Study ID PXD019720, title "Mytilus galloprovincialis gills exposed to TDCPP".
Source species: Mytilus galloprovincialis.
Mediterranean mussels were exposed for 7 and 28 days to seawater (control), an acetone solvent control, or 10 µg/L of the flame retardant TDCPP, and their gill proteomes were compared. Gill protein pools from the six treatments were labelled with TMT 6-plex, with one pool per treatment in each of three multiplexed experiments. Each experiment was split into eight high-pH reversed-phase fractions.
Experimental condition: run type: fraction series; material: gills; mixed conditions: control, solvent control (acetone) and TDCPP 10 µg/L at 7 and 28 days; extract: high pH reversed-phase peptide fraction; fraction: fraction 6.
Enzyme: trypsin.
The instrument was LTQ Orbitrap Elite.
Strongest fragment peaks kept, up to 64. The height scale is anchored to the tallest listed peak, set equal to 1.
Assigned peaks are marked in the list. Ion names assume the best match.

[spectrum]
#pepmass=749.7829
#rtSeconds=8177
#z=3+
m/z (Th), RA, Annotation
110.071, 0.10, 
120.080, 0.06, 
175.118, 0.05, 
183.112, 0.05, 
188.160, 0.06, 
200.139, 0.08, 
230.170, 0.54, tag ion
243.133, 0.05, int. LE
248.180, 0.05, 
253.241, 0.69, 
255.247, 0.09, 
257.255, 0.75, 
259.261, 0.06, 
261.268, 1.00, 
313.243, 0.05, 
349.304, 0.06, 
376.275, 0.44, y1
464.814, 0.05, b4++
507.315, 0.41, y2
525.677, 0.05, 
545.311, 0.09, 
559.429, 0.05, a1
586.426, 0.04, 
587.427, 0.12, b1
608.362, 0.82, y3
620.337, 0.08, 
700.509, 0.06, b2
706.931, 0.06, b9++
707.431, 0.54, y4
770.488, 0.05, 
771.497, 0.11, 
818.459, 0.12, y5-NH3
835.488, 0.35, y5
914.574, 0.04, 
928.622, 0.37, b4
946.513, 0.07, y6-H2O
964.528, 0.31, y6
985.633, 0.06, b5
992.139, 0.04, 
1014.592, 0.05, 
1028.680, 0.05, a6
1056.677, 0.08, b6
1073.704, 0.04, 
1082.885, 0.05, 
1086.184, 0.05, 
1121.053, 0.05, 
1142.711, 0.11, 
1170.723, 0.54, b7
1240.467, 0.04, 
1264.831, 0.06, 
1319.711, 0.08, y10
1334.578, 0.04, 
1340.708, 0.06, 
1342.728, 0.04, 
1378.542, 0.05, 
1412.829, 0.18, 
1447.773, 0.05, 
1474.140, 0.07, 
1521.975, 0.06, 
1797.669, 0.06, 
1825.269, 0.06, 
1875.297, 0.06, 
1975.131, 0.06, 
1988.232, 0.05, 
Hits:
  [TMT6plex]-K[TMT6plex]ILDGANLEQVTMK[TMT6plex], confident, 99%
Modifications: a TMT 6/10/11-plex tag on the N-terminus, a TMT 6/10/11-plex tag on K1 and a TMT 6/10/11-plex tag on K14
Molecular formula: C91[13C]12H178N21[15N]3O28S
Cleavages seen: 12 of 13
From protein: Protein DEK (MGAL_10B037649, A0A8B6DCF7)
Residues whose order the peaks leave open: L3-D4